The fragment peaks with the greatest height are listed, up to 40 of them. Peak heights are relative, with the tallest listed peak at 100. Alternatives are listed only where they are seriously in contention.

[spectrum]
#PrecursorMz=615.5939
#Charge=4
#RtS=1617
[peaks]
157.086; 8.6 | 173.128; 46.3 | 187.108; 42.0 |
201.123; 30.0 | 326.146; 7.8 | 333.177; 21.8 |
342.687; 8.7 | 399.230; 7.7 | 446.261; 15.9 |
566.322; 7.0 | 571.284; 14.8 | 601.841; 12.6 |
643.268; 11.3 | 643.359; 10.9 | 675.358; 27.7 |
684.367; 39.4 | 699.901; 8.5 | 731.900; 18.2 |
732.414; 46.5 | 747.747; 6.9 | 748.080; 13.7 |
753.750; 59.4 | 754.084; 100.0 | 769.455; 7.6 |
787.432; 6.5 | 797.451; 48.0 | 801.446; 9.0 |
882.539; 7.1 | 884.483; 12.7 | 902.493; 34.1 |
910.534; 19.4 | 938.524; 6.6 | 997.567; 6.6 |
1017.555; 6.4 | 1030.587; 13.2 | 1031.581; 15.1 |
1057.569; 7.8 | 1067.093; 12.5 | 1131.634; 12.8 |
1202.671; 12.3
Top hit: VTPSRTEIIIM(+15.99)ATKTQQVLGEK
Posterior probability: 0.99
Molecular formula: C106H187N29O35S | Calculated mass: 2458.3465 Da | Precursor error: -0.0 ppm | Observed mass: 2458.346 Da | Residues the ladder does not order: P3-I8, Q16-V18, G20-K22
Ions assigned: y20+++ isotope = 754.084 | y20+++ = 753.750 | a2 = 173.128 | int PSRTEI = 684.367 | y8 = 902.493 | b2 = 201.123 | y12++ = 675.358 | y3 = 333.177 | y13++ = 731.900 | y4 = 446.261 | int PSRTE = 571.284 | y9 = 1030.587 | y10 = 1131.634 | b8 = 884.483 | y11++ = 601.841 | y11 = 1202.671 | y12-CH4SO++ = 643.359 | y7 = 801.446 | y13-CH4SO++ = 699.901 | y10++ = 566.322 | b9 = 997.567 | y21+++ = 787.432

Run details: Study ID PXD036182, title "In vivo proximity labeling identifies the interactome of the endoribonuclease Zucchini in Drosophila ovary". Biological source: Drosophila melanogaster. Experimental condition: material: ovary; genotype: transgenic Zucchini-TurboID; treatment: bait: Zucchini-TurboID; extract: streptavidin-enriched biotinylated peptides. Digestion protease: trypsin. Run on Orbitrap Eclipse, fragmented with HCD.